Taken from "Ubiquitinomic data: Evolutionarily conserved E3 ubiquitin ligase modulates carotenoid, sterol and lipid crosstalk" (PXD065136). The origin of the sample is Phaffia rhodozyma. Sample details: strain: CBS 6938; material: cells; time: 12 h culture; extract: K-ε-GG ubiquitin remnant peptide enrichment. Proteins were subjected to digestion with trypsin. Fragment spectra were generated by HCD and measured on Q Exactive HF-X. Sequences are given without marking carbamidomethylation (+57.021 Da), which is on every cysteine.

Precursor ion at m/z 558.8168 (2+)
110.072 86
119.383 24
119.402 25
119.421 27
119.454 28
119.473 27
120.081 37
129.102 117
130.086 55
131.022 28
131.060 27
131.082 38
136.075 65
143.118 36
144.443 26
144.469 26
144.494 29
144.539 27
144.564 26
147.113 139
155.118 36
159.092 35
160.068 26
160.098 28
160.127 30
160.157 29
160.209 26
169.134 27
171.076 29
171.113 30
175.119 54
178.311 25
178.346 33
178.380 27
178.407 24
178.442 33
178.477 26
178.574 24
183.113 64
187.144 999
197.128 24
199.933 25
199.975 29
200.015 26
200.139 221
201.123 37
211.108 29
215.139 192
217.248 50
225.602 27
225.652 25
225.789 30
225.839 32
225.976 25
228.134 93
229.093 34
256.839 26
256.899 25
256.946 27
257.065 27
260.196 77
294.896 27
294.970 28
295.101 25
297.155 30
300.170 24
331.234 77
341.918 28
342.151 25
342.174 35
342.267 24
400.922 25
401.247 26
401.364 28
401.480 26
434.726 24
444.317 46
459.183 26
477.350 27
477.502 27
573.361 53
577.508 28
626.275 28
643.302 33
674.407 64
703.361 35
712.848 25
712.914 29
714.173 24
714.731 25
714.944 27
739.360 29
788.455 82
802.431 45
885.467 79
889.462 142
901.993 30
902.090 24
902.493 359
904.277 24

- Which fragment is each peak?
  147.11 (y1), 260.20 (y2), 331.23 (y3), 444.32 (y4), 573.36 (y5), 674.41 (y6), 788.46 (y7), 902.49 (y8), 215.14 (b2), 129.10 (y1-H2O), 130.09 (y1-NH3), 885.47 (y8-NH3), 197.13 (b2-H2O), 187.14 (a2), 200.14 (LN-CO internal), 228.13 (LN internal), 229.09 (NN internal), 459.18 (NNTE internal)

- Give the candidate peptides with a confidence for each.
  TLNNTELAIK (high)

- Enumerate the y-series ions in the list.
  y1, y2, y3, y4, y5, y6, y7 and y8.